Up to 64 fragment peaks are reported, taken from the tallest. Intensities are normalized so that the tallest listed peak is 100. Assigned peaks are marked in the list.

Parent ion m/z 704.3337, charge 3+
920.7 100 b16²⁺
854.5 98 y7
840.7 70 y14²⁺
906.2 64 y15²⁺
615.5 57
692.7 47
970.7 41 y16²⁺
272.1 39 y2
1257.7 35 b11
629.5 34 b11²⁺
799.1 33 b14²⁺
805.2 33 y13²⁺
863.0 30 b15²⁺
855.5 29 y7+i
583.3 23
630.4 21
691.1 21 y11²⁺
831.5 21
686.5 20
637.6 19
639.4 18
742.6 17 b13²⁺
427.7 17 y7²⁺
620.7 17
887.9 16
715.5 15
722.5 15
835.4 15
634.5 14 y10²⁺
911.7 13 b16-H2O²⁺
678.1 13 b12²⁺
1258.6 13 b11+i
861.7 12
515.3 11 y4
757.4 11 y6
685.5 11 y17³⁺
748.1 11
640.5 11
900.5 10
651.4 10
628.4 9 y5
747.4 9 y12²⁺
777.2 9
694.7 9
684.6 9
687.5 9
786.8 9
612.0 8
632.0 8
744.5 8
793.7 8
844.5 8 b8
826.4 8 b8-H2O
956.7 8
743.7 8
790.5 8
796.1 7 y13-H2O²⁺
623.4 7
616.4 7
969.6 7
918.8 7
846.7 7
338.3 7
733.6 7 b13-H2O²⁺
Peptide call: GNEMADLLHEFPELQDPR [0.99]
Modifications: none
Matched intensity: 61%
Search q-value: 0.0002

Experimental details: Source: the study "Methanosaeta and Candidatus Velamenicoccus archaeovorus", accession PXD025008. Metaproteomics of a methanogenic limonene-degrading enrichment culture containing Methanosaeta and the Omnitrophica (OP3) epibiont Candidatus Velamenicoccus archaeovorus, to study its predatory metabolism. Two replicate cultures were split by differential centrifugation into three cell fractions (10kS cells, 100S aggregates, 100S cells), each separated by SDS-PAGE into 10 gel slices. The proteins were cleaved with trypsin. Fragment spectra were generated by CID and measured on LTQ Orbitrap Velos. Low-resolution MS/MS; allow 0.5 m/z on fragment masses.